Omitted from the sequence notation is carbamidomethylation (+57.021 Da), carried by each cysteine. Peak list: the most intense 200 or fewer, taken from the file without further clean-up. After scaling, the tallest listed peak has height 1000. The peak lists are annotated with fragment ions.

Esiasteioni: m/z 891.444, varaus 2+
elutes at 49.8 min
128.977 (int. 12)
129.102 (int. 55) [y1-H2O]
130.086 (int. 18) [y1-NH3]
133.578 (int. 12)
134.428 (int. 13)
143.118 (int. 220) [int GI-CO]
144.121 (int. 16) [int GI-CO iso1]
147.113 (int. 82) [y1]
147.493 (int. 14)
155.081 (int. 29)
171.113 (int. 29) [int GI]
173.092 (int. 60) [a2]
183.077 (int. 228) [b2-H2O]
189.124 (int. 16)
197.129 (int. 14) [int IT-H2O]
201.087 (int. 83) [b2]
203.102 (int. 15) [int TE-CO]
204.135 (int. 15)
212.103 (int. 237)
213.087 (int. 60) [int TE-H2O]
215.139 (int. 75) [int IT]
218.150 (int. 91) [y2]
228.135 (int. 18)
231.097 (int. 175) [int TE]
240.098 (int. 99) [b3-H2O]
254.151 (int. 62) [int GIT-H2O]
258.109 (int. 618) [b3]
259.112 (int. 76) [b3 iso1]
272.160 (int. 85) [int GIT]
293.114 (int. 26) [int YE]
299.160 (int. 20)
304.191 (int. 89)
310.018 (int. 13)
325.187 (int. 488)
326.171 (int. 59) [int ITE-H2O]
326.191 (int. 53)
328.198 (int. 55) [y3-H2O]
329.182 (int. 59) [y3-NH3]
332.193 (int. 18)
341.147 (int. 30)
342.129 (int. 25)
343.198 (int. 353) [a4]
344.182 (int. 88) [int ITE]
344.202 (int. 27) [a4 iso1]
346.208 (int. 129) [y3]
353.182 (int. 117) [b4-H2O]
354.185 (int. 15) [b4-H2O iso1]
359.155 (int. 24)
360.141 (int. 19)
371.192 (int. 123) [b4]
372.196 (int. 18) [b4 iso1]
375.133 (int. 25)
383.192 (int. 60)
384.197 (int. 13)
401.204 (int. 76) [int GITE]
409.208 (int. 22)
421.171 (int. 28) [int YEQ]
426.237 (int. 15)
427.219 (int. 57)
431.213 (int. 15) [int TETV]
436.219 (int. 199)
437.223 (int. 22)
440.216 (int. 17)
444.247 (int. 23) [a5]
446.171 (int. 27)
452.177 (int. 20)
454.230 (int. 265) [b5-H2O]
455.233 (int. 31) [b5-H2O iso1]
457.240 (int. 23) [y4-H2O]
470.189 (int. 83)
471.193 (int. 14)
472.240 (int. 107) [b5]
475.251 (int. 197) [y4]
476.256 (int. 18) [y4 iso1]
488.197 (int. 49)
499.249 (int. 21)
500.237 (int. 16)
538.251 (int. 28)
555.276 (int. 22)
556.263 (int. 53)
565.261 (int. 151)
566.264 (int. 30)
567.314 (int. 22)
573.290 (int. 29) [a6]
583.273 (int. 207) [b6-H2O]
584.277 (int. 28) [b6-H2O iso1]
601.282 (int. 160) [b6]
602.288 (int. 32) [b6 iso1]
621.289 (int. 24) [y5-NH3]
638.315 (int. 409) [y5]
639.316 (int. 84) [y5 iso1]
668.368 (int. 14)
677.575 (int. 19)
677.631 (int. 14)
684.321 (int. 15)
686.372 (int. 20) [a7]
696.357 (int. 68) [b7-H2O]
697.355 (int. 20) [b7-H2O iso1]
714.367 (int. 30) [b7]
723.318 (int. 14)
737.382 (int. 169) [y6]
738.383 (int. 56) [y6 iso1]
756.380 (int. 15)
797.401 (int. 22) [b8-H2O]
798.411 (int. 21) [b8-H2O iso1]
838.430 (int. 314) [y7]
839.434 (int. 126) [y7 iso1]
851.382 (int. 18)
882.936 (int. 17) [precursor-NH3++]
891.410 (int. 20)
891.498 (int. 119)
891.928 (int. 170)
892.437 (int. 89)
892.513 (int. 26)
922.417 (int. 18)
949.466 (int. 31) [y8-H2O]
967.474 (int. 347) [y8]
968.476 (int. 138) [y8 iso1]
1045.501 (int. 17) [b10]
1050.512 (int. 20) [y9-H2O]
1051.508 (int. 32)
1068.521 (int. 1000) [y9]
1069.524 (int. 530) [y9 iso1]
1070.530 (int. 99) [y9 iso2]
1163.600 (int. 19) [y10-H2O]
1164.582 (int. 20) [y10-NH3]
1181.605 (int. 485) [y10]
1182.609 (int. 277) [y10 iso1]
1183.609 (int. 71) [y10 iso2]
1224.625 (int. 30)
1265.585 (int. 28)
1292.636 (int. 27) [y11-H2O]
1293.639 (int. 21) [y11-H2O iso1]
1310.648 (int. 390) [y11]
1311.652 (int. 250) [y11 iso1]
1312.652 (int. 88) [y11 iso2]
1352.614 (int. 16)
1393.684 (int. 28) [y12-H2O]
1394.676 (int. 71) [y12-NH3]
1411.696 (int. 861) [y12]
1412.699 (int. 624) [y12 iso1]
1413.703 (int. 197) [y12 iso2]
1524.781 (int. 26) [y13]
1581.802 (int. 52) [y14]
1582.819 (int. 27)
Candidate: EAGITEITETVYEQAK 99%
Modified residues: none
Explained intensity: 81%
Bond coverage: 14 of 15
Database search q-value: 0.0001
Source protein: Protochlorophillide reductase 57 kD subunit (bchB, P73480)
Protein positions: 64-79
Organism: Synechocystis sp.
Order not shown by the fragments: E1-A2

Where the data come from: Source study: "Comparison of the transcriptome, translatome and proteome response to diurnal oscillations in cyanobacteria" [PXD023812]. The specimen is from Synechocystis sp. PCC 6803 substr. GT-I. Sample conditions: strain: PCC 6803 substrain GT-I; material: cells; medium: BG-11; setting: turbidostat photobioreactor, artificial day-night light regime, 7% CO2. The digest was prepared with trypsin. Acquisition: HCD on Q Exactive HF.